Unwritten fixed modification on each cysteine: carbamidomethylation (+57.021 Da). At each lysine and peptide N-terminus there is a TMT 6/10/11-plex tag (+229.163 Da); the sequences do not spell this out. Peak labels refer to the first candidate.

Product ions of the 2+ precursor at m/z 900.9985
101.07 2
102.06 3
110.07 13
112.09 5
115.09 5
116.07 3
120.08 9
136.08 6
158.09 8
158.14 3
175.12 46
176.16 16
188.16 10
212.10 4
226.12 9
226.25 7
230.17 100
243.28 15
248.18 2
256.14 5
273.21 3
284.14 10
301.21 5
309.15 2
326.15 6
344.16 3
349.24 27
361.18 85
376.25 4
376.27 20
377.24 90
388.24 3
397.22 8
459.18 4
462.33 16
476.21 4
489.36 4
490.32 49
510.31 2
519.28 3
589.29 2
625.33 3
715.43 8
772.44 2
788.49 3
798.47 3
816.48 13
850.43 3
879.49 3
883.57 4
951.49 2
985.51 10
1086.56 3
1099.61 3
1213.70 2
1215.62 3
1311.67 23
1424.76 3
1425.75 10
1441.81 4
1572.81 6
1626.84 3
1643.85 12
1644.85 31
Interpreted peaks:
175.12 y1 +R
361.18 y3 +GE
476.21 y4 +D
589.29 y5 +I
985.51 y8 +PWL
1086.56 y9 +T
1311.67 y11 +PQ
1424.76 y12 +L
377.24 b1 +F
490.32 b2 +L
715.43 b4 +PQ
816.48 b5 +T
1099.61 b7 +PW
158.09 y1-NH3
344.16 y3-NH3
459.18 y4-NH3
798.47 b5-H2O
349.24 a1
462.33 a2
788.49 a5
226.12 internal-PQ
256.14 internal-PW-CO
284.14 internal-PW
397.22 internal-PWL
510.31 internal-PWLI
625.33 internal-PWLID
101.07 immonium Q
102.06 immonium E
112.09 immonium R-NH3
120.08 immonium F
230.17 tag ion
Call: FLPQTPWLIDGER - confident, 99%
Mods: only the fixed ones; Theoretical neutral mass: 1799.9773 Da; Precursor mass error: +2.9 ppm; Matched intensity: 72%; Cleavages seen: 9 of 12; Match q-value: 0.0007; Precursor neutral mass: 1799.982 Da; Order not shown by the fragments: P3-Q4, P6-W7, G11-E12

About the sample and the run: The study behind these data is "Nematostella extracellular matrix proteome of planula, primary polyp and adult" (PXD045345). Species: Nematostella vectensis. Conditions of this sample: material: decellularized mesoglea (extracellular matrix). For digestion, trypsin was used. Acquisition instrument: Q Exactive.